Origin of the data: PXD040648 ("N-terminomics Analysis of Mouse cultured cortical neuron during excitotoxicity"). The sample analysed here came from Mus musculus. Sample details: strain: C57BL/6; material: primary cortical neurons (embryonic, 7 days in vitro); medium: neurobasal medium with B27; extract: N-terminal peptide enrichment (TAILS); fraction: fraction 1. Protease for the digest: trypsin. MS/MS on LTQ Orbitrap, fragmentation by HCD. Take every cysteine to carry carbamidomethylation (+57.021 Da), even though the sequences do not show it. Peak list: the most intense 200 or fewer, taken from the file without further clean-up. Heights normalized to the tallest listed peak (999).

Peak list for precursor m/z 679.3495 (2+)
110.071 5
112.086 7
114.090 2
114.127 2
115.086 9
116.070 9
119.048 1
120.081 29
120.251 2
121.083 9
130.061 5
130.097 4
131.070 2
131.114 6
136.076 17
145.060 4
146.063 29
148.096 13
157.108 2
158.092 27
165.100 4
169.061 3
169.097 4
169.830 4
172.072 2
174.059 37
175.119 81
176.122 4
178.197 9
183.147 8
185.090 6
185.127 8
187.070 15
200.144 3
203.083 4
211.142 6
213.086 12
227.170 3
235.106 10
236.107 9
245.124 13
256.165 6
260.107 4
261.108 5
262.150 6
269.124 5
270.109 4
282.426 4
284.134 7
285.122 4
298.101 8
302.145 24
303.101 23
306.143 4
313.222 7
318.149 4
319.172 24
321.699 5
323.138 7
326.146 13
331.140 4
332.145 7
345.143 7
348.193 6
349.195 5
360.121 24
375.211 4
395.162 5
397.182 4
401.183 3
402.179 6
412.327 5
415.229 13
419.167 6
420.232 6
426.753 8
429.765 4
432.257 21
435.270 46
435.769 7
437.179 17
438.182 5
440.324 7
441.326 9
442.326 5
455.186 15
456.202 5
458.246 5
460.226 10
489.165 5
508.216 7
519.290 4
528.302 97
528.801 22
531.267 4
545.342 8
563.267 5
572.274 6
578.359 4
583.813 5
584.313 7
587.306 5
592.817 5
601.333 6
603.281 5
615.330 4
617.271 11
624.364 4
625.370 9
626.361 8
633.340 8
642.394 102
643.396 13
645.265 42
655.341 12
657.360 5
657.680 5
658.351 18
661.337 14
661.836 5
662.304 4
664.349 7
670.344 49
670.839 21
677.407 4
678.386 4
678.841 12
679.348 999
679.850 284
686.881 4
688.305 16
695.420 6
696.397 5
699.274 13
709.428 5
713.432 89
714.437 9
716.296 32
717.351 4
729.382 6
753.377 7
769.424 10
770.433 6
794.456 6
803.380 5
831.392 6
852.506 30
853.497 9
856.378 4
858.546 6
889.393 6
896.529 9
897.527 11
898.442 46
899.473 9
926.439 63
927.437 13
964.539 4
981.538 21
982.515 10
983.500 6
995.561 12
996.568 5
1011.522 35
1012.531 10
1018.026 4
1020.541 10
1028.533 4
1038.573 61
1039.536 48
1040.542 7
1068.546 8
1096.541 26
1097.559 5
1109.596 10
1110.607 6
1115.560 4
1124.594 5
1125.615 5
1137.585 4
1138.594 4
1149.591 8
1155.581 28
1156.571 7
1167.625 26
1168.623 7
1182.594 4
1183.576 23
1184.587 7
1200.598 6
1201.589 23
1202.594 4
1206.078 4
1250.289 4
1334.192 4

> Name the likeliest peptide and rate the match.
[+42.0106]-MEGERAPLLGSR (confident, 99%)

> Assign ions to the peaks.
imm R-NH3 at 112.086; int. GS at 145.060; a1 at 146.063; y1-H2O at 157.108; y1-NH3 at 158.092; int. EG-H2O at 169.061; int. AP at 169.097; b1 at 174.059; y1 at 175.119; y1 iso1 at 176.122; int. EG at 187.070; y2-NH3 at 245.124; y2 at 262.150; y3-NH3 at 302.145; b2 at 303.101; y3 at 319.172; y6++ at 321.699; b3 at 360.121; y4-NH3 at 415.229; y8-NH3++ at 426.753; y4 at 432.257; y8++ at 435.270; y8++ iso1 at 435.769; b4 at 489.165; y10++ at 528.302; y10++ iso1 at 528.801; y5 at 545.342; y11-H2O++ at 583.813; y11-NH3++ at 584.313; y11++ at 592.817; a5 at 617.271; y6-NH3 at 625.370; y6 at 642.394; y6 iso1 at 643.396; b5 at 645.265; precursor-H2O++ at 670.344; precursor++ at 679.348; precursor++ iso1 at 679.850; a6 at 688.305; y7-H2O at 695.420; y7-NH3 at 696.397; b6-NH3 at 699.274; y7 at 713.432; y7 iso1 at 714.437; b6 at 716.296; y8-NH3 at 852.506; a8 at 898.442; b8 at 926.439; b8 iso1 at 927.437; y9-NH3 at 981.538; y10-NH3 at 1038.573; a10 at 1068.546; b10 at 1096.541; a11 at 1155.581; b11 at 1183.576; b11 iso1 at 1184.587

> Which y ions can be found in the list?
y1, y2, y3, y4, y5, y6, y7, y8, y10 and y11.

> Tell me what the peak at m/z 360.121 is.
Peak at m/z 360.121, assigned b3: the first 3 residues (MEG), charge 1+.